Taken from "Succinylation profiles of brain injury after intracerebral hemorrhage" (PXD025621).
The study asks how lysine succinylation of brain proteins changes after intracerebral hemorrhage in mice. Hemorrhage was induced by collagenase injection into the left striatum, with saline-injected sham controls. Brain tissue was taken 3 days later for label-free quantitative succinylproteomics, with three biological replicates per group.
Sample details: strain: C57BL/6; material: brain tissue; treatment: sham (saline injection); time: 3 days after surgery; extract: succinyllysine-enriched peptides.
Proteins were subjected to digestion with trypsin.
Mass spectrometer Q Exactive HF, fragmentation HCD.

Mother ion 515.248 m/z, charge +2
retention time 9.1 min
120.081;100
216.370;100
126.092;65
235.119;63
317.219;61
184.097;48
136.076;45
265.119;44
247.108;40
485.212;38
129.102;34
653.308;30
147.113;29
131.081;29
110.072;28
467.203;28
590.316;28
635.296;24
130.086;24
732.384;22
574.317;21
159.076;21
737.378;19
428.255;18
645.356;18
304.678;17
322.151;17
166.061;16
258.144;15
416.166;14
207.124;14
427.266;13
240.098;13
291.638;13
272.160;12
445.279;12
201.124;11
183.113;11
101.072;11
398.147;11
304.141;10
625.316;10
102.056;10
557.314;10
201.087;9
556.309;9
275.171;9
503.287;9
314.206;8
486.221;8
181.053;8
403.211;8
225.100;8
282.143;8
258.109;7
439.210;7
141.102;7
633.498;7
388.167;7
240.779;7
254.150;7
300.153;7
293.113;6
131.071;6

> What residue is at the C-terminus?
Lysine (K)

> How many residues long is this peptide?
Peptide length = 7 residues.

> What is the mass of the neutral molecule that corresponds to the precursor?
Take the m/z, subtract 1.00728, multiply what remains by 2, and you get 1028.481 Da.

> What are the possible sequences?
* EYFSK[Succinyl]QK (99%)

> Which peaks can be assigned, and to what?
Q immonium 101.072
a1 102.056
F immonium 120.081
y1-H2O 129.102
y1-NH3 130.086
Y immonium 136.076
y1 147.113
y2-NH3 258.144
a2 265.119
y2 275.171
b2 293.113
y3 503.287
y4 590.316
y5 737.378

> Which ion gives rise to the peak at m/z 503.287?
The ion observed at m/z 503.287 is y3. It represents the last 3 residues (KQK), charge 1+.

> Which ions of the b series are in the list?
b2.

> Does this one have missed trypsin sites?
None were missed.